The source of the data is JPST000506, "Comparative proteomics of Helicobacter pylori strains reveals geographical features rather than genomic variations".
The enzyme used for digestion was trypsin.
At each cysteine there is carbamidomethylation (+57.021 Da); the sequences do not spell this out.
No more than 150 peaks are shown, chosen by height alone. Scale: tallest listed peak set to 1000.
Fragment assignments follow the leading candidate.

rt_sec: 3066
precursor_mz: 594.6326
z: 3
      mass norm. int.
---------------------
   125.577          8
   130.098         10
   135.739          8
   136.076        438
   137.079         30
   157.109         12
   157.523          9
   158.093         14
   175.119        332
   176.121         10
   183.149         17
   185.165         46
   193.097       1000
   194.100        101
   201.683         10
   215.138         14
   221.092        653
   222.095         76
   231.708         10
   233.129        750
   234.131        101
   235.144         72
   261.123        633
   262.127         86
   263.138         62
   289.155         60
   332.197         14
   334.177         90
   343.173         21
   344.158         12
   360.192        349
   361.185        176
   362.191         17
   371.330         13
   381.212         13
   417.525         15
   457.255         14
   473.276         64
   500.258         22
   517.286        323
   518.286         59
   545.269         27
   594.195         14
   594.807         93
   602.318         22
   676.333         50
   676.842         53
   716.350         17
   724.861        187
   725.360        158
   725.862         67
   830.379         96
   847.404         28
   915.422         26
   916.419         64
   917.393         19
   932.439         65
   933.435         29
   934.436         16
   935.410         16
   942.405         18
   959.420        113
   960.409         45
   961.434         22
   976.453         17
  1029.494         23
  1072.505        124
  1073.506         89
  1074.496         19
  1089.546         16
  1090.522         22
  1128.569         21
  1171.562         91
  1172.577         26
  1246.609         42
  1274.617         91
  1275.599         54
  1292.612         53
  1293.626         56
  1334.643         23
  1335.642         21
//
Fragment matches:
* 136.076 = Imm-Y
* 137.079 = Imm-Y isotope
* 157.109 = y1-H2O
* 158.093 = y1-NH3
* 175.119 = y1
* 176.121 = y1 isotope
* 193.097 = a2
* 194.100 = a2 isotope
* 221.092 = b2
* 222.095 = b2 isotope
* 233.129 = int. PY-CO
* 234.131 = int. PY-CO isotope
* 235.144 = int. YV-CO
* 261.123 = int. PY
* 262.127 = int. PY isotope
* 263.138 = int. YV
* 334.177 = b3
* 343.173 = y3-H2O
* 344.158 = y3-NH3
* 360.192 = int. PYV
* 361.185 = y3
* 362.191 = y3 isotope
* 473.276 = int. IPYV
* 500.258 = y4-NH3
* 517.286 = y4
* 518.286 = y4 isotope
* 545.269 = y9²⁺
* 602.318 = int. PYVIE
* 676.333 = y11²⁺
* 716.350 = y12-NH3²⁺
* 724.861 = y12²⁺
* 725.360 = y12²⁺ isotope
* 725.862 = y12²⁺ 2nd isotope
* 830.379 = y7-NH3
* 847.404 = y7
* 959.420 = y8-NH3
* 976.453 = y8
* 1072.505 = y9-NH3
* 1073.506 = y9-NH3 isotope
* 1089.546 = y9
* 1171.562 = y10-NH3
* 1334.643 = y11-NH3
* 1335.642 = y11-NH3 isotope
Possible peptides:
* GYIPYVIENTDRGER (prob. 99%)
Mass error: +0.9 ppm | Share of listed intensity explained: 85% | Bond coverage: 9 of 14 | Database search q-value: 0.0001 | Protein: ATP-dependent Clp protease proteolytic subunit (clpP, P56156) | Order not fixed by the main ion series: G1-Y2, Y5-V6, N9-D11, G13-E14